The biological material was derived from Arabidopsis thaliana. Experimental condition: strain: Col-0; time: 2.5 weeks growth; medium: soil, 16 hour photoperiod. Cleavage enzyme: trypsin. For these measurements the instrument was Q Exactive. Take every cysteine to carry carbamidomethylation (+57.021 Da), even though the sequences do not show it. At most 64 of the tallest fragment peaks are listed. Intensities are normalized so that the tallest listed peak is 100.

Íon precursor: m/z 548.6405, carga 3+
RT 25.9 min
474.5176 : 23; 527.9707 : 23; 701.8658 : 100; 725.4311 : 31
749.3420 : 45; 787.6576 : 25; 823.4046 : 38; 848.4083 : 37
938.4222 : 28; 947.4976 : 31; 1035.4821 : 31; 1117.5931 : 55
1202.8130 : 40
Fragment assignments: 749.34 [y6]; 848.41 [y7]; 947.50 [y8]; 1117.59 [y10]; 701.87 [y13^2]
Leading candidate: IKDVAAVVVKDDSER
How sure: good
Lower-ranked matches: n/a
PTMs: none
Calculated monoisotopic mass: 1642.8890 Da
Mass error: +6.5 ppm
Explained intensity: 53%
Bonds covered: 5 of 14
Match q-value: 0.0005
Observed mass: 1642.900 Da